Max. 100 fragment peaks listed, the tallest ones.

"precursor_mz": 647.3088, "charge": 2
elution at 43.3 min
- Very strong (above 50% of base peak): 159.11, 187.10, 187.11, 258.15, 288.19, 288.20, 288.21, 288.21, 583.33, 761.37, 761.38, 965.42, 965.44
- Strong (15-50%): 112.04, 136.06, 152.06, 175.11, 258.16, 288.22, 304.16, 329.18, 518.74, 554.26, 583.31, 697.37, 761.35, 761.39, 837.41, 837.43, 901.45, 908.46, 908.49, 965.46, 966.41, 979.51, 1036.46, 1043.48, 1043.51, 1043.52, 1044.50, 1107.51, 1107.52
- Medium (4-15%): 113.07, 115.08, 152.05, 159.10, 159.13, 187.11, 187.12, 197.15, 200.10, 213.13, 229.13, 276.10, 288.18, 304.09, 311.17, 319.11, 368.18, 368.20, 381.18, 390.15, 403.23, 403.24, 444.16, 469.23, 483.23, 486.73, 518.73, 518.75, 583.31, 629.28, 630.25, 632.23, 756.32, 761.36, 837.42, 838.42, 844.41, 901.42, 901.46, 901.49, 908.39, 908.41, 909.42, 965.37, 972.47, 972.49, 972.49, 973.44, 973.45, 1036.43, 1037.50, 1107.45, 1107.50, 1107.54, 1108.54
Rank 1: SVAAGM[+15.9949]NPM[+15.9949]DLR 99%
PTMs: oxidation on M6 and oxidation on M9; Elemental formula: C51H88N16O19S2; Intensity explained: 23%; Bonds covered: 7 of 11; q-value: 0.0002; Protein match: Mitochondrial chaperonin 60 (cpn60C, I2FKQ9); Protein positions: 133-144; Taxon: Chlamydomonas reinhardtii; Order not shown by the fragments: S1-V2, N7-M9, L11-R12
Peak assignments: 288.20 y2, 403.23 y3, 761.36 y6, 381.18 y6²⁺, 908.39 y7, 965.42 y8, 1036.46 y9, 518.73 y9²⁺, 1107.50 y10, 187.11 b2, 258.15 b3, 329.18 b4, 486.73 y9-CH4SO²⁺, 311.17 b4-H2O, 368.20 b5-H2O, 629.28 b7-H2O, 630.25 b7-NH3, 159.11 a2, 276.10 int(AGM[+15.9949]), 319.11 int(GM[+15.9949]N)

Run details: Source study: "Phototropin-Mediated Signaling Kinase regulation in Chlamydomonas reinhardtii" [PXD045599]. Sample: Chlamydomonas reinhardtii. Digestion of the proteins employed trypsin. The mass spectrometer used for acquisition was TripleTOF 5600.